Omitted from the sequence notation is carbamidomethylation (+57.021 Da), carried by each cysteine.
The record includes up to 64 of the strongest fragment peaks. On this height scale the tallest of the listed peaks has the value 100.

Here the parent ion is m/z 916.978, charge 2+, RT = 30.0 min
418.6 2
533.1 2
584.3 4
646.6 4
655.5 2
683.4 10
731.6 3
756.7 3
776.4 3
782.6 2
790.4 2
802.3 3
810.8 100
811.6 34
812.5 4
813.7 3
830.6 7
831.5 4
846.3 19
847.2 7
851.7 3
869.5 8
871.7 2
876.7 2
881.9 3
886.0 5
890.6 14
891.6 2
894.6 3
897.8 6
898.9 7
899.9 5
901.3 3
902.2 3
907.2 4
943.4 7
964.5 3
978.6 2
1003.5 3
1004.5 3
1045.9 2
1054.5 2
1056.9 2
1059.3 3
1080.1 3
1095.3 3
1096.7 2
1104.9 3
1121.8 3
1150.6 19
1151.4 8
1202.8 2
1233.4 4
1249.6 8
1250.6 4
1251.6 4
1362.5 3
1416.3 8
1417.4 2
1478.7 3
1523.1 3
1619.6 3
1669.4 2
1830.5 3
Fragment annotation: 810.8 [y14++] | 846.3 [y15++] | 1150.6 [y10] | 890.6 [y8] | 683.4 [b7] | 1151.4 [y10 M+1] | 1249.6 [y11] | 943.4 [b9] | 830.6 [b8] | 1250.6 [y11 M+1] | 584.3 [b6] | 831.5 [b8 M+1] | 1003.5 [y9] | 655.5 [a7] | 891.6 [y8 M+1]
Leading candidate: AAAPCIVFLDELDSIAK
Estimated confidence: 99%
Not ruled out: -
Modified residues: only the fixed ones
Molecular formula: C82H133N19O26S
Explained intensity: 52%
Bonds covered: 6 of 16
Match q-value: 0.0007
Protein: Cell division control protein Cdc48 (LEL_03115, A0A168IT16)
Location: 585-601
Measured neutral mass: 1831.941 Da

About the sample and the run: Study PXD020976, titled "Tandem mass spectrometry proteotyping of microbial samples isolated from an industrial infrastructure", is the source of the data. The proteins had been digested by trypsin. Instrument = LTQ Orbitrap. MS2 resolution: low (0.5 m/z tolerance).